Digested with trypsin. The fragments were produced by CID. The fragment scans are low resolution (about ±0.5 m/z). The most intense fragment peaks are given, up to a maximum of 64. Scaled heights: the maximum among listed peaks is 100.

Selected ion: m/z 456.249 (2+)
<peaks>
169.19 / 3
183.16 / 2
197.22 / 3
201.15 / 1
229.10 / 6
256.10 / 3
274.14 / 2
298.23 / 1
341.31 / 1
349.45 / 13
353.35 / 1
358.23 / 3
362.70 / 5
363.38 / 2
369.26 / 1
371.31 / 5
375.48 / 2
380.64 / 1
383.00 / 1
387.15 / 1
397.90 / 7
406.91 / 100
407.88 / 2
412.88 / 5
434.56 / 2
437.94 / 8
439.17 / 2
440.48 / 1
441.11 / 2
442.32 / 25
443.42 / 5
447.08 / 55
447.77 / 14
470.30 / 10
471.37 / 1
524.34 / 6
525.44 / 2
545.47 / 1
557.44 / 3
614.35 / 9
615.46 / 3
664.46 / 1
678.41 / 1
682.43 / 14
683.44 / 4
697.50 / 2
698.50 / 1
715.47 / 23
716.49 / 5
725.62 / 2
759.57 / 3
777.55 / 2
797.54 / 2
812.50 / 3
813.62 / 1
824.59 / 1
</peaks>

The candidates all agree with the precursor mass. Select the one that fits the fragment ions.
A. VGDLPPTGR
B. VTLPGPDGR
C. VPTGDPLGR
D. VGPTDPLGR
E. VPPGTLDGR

The peptide is VPTGDPLGR (C). Per candidate, the matched b and y ions number 2 for A, 3 for B, 10 for C, 5 for D and 5 for E.

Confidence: 0.99
Marked peaks:
a2: 169.19
b2: 197.22
y7-H2O^2: 349.45
y7^2: 358.23
y8^2: 406.91
y4: 442.32
y4+i: 443.42
p-H2O^2: 447.08
b5: 470.30
b5+i: 471.37
y5: 557.44
y6: 614.35
y6+i: 615.46
y7-H2O: 697.50
y7: 715.47
y7+i: 716.49
y8: 812.50
y8+i: 813.62